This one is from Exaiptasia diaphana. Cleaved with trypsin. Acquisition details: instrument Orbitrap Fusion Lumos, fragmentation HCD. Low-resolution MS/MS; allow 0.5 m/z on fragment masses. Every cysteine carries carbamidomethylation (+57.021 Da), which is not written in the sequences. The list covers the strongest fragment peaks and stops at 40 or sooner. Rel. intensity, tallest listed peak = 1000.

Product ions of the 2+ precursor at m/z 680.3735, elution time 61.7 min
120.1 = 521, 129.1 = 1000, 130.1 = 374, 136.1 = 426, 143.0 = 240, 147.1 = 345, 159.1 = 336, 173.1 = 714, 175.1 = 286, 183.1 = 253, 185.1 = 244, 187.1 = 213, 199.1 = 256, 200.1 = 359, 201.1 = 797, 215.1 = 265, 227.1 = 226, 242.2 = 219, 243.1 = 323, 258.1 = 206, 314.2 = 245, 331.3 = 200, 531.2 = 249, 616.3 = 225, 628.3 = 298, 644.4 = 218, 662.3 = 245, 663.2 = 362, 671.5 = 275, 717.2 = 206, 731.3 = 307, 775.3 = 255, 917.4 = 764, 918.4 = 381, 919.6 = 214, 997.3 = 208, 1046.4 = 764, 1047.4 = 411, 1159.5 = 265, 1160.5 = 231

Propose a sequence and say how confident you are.
SLIEGESAIELAK (0.99)

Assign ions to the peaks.
y1	147.1
y3	331.3
y6	644.4
y7	731.3
y9	917.4
y10	1046.4
y11	1159.5
b2	201.1
b3	314.2
y1-H2O	129.1
y2-H2O	200.1
b2-H2O	183.1
a2	173.1
p-H2O++	671.5
y9 13C	918.4
y10 13C	1047.4
y11 13C	1160.5

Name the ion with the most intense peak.
Peak at m/z 129.1, assigned y1-H2O: the last residue (K), charge 1+ after loss of water.

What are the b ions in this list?
b2 and b3.

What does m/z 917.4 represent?
m/z: 917.4 | Ion: y9 | Description: the last 9 residues (GESAIELAK), charge 1+